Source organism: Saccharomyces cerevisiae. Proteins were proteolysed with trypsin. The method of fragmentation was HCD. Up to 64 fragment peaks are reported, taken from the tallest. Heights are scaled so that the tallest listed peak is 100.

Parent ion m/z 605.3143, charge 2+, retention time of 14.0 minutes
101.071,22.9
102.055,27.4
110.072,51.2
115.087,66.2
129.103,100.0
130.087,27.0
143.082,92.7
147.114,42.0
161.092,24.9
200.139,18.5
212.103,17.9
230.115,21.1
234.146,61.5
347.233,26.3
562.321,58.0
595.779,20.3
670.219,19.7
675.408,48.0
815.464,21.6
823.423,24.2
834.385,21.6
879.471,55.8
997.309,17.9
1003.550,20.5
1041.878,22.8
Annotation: 101.071 Imm-Q, 115.087 a2, 129.103 y1-H2O, 130.087 y1-NH3, 143.082 b2, 147.114 y1, 212.103 b3-H2O, 230.115 b3, 234.146 y2, 347.233 y3, 562.321 y5, 675.408 y6, 815.464 y8-CH4SO, 879.471 y8, 1003.550 y10-CH4SO
Suggested sequence: AASTGM[Oxidation]ISQISK, 0.99
Formula: C49H88N14O19S
Mass error: +5.7 ppm
Intensity explained: 73%
Bonds covered: 8 of 11
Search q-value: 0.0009
From protein: Mitochondrial RNA-splicing protein MRS4 (MRS4, P23500)
Organism: Saccharomyces cerevisiae
Measured neutral mass: 1208.614 Da
Residues whose order the peaks leave open: G5-M6, S8-Q9